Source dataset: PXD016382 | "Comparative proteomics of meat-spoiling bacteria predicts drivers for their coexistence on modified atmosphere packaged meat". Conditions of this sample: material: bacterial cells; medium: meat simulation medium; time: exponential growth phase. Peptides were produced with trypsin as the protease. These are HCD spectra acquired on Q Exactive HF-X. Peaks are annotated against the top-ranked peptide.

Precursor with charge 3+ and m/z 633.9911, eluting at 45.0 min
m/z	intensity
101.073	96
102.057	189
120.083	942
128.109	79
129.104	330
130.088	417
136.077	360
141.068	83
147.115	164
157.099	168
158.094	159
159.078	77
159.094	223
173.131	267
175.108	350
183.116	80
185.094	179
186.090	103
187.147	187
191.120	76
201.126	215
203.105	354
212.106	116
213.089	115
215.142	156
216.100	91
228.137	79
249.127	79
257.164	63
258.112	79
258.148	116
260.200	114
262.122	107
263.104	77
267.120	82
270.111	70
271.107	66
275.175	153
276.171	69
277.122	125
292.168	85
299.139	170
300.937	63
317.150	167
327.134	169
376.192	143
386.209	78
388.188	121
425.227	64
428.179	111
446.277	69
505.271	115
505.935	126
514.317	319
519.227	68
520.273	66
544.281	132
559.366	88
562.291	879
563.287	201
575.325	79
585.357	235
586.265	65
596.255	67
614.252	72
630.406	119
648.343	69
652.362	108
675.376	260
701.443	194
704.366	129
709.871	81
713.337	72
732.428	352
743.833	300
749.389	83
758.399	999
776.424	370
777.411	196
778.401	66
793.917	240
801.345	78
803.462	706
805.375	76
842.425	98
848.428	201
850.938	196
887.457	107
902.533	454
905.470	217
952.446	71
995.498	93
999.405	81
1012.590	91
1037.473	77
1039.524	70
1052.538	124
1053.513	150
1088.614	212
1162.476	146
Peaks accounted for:
| m/z | ion |
|---|---|
| 147.115 | y1 |
| 275.175 | y2 |
| 505.271 | y4 |
| 562.291 | y5 |
| 675.376 | y6 |
| 776.424 | y7 |
| 905.470 | y8 |
| 1052.538 | y9 |
| 292.168 | b2 |
| 648.343 | b5 |
| 848.428 | b7 |
| 995.498 | b8 |
| 129.104 | y1-H2O |
| 130.088 | y1-NH3 |
| 257.164 | y2-H2O |
| 258.148 | y2-NH3 |
| 386.209 | y3-H2O |
| 544.281 | y5-H2O |
| 887.457 | y8-H2O |
| 101.073 | immonium Q |
| 102.057 | immonium E |
| 120.083 | immonium F |
| 136.077 | immonium Y |
Ranking: {"YKEVQEAFETLGTEQK": 0.99}
Chemical formula: C84H130N20O30
Calculated monoisotopic mass: 1898.9262 Da
Error: +13.3 ppm
Cleavages seen: 10 of 15
Observed mass: 1898.951 Da
Stretches of unproven order: Y1-K2, E3-Q5, E6-A7, T13-E14